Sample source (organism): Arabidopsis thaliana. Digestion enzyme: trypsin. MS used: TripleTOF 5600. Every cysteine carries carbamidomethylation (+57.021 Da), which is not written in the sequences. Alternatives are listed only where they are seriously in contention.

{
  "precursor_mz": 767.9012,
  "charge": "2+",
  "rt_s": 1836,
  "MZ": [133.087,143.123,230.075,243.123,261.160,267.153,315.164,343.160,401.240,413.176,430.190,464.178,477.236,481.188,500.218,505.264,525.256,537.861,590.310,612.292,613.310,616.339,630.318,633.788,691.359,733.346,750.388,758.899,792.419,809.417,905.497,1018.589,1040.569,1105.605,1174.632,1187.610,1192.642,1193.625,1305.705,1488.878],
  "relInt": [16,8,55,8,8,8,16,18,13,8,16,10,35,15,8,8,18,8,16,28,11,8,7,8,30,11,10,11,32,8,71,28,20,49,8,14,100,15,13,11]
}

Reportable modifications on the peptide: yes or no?
Nope.

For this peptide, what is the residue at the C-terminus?
Lysine, i.e. K.

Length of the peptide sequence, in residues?
It has 14 residues.

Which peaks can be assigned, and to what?
261.160  y2 +NK
477.236  y4 +ES
590.310  y5 +I
691.359  y6 +T
792.419  y7 +T
905.497  y8 +I
1018.589  y9 +I
1105.605  y10 +S
1192.642  y11 +S
1305.705  y12 +I
230.075  b2 +DN
343.160  b3 +I
430.190  b4 +S
630.318  b6 +SI
1187.610  b11
1174.632  y11-H2O
612.292  b6-H2O
1040.569  b10-H2O
315.164  a3
758.899  parent-H2O 2+
401.240  int. ISSI

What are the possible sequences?
* DNISSIITTIESNK	99%

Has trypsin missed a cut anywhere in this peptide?
Zero missed sites.